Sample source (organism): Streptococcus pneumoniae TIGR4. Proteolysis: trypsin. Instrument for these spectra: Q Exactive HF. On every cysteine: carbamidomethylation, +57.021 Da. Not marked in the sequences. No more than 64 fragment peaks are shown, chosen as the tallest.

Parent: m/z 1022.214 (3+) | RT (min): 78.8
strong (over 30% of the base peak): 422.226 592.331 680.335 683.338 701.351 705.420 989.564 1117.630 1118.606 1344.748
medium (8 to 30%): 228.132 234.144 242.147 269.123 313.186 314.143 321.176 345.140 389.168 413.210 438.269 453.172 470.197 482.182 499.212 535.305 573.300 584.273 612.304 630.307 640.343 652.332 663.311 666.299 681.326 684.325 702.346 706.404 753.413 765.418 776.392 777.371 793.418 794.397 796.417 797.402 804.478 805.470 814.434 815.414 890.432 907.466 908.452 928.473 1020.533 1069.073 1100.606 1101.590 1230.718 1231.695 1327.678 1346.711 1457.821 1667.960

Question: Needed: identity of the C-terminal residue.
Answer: K = lysine.

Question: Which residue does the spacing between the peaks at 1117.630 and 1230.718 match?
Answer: The residue matching the gap of 113.088 is leucine or isoleucine (L/I), residue mass 113.084.

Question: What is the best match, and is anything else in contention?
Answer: AIQTDTAINPGNSGGPLINIQGQVIGITSSK
Estimated probability: 99%

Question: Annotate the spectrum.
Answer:
234.144	y2
321.176	y3
422.226	y4
535.305	y5
592.331	y6
705.420	y7
804.478	y8
989.564	y10
1117.630	y11
1230.718	y12
1344.748	y13
1457.821	y14
1667.960	y16
1069.073	y22(2+)
313.186	b3
630.307	b6
701.351	b7
814.434	b8
928.473	b9
1100.606	y11-NH3
612.304	b6-H2O
683.338	b7-H2O
684.325	b7-NH3
796.417	b8-H2O
797.402	b8-NH3
269.123	int NPG
314.143	int QGQ
345.140	int QTD
389.168	int TDTA
438.269	int PLIN
470.197	int PGNSGG

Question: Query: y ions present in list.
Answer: y2, y3, y4, y5, y6, y7, y8, y10, y11, y12, y13, y14, y16 and y22.